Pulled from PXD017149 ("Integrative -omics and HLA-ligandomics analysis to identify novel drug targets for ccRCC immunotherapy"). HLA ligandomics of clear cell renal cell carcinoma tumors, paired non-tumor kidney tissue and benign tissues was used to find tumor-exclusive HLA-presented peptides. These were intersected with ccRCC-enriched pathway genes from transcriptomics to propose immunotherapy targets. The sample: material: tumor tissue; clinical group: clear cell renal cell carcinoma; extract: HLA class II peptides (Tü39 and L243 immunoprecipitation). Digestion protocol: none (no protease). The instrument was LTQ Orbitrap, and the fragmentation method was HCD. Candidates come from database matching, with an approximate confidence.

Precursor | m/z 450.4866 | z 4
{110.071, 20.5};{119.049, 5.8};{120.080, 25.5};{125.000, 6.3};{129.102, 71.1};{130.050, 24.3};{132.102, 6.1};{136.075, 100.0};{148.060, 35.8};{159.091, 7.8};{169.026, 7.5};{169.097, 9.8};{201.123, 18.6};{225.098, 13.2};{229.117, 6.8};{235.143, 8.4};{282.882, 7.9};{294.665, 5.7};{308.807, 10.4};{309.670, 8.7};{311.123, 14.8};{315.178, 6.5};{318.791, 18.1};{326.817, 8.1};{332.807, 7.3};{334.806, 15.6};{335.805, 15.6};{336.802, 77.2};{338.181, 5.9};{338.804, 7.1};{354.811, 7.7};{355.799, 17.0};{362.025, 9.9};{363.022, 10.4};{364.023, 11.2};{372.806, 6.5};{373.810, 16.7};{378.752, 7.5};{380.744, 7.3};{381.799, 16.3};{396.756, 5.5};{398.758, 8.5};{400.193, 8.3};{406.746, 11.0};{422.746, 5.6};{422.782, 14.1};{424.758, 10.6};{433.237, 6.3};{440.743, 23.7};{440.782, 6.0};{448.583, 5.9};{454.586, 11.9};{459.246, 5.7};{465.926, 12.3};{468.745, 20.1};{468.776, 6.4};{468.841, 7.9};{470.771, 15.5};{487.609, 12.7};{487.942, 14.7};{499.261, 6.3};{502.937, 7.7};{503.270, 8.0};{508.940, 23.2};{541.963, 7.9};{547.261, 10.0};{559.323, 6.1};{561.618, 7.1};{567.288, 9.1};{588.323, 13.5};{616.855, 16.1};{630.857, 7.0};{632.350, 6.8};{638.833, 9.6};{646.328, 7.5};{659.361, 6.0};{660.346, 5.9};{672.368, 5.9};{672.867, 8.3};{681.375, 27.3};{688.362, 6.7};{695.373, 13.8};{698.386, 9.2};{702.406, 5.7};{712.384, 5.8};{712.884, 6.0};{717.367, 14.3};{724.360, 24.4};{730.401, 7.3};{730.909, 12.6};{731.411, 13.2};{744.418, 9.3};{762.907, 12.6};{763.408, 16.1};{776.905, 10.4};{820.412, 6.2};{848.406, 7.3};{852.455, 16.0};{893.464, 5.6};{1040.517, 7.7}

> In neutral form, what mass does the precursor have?
Mass (neutral) 1797.917 Da, computed as (m/z − 1.00728) × 4.

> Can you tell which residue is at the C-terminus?
Glutamate [E].

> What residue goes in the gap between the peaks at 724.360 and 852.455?
The distance between the peaks is 128.095, which fits the residue mass of lysine (K), 128.095.

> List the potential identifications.
VENRFIGMKSRGIYE
Estimated confidence: 0.99

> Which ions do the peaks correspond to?
y1+ +E 148.060 | y2+ +Y 311.123 | y6+ 724.360 | y7+ +K 852.455 | y9+ +GM 1040.517 | y14+++ 567.288 | b2+ +VE 229.117 | b4+ +NR 499.261 | b5+ +F 646.328 | b12++ 688.362 | b12+++ 459.246 | y1-H2O+ 130.050 | y13-H2O++ 776.905 | a2+ 201.123 | int(ENR) 400.193 | int(ENRF) 547.261 | F immonium 120.080 | Y immonium 136.075

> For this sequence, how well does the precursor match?
The theoretical value, m/z 450.4872, yields a relative error of -1.3 ppm.